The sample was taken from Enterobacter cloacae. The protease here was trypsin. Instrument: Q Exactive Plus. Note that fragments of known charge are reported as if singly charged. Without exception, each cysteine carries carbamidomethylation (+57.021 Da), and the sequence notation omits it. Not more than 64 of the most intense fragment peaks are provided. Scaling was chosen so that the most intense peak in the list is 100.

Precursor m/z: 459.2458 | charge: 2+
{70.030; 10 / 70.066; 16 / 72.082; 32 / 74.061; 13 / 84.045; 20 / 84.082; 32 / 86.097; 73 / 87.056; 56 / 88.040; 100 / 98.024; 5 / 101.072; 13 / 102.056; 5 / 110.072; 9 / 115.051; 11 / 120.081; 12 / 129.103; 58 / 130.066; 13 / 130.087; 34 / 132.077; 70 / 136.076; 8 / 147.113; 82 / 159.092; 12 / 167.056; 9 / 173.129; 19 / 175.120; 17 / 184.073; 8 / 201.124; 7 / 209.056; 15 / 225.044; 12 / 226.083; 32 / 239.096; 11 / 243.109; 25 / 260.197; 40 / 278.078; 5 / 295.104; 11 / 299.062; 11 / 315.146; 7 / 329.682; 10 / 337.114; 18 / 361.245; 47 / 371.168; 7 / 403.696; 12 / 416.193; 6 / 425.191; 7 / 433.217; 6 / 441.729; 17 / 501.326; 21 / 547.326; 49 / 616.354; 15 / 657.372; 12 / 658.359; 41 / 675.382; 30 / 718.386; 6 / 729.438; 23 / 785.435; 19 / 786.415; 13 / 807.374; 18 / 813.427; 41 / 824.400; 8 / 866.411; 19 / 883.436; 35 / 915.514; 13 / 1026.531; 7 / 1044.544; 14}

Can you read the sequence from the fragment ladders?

The precursor ion (m/z 459.2458, charge 2+) has a neutral mass of 916.477 Da.

The y ions, taken from the C-terminus, build up from water plus a proton (19.018):
y1 147.113: +128.095 = K
y2 260.197: +113.084 = L/I
y3 361.245: +101.048 = T
y4 547.326: +186.081 = W
y5 675.382: +128.056 = Q
The gap from the last y ion to the whole peptide (MH+) is 242.10, which corresponds to a mass that would fit N + Q

Stepping through the b ions from the N-terminus, beginning from a proton (1.007):
b2 243.109: +242.102 = a mass that would fit N + Q
b3 371.168: +128.059 = Q

These singly charged ions give only part of the sequence: {242.102}QWTLK. Leu and Ile weigh the same, so both are written L.

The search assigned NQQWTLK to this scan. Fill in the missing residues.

NQ accounts for the 242.102 gap (calc. 242.102).
The peptide's calculated mass is 916.477 Da.

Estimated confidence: almost certain
Annotated peaks: 147.11 [y1], 260.20 [y2], 361.25 [y3], 547.33 [y4], 675.38 [y5], 243.11 [b2], 371.17 [b3], 129.10 [y1-H2O], 130.09 [y1-NH3], 657.37 [y5-H2O], 658.36 [y5-NH3], 329.68 [y5-NH3^2], 785.44 [y6-H2O], 786.42 [y6-NH3], 226.08 [b2-NH3], 87.06 [a1], 315.15 [internal QW], 416.19 [internal QWT], 74.06 [T immonium], 84.05 [Q-NH3 immonium], 84.08 [K-NH3 immonium], 86.10 [L/I immonium], 101.07 [Q immonium], 159.09 [W immonium]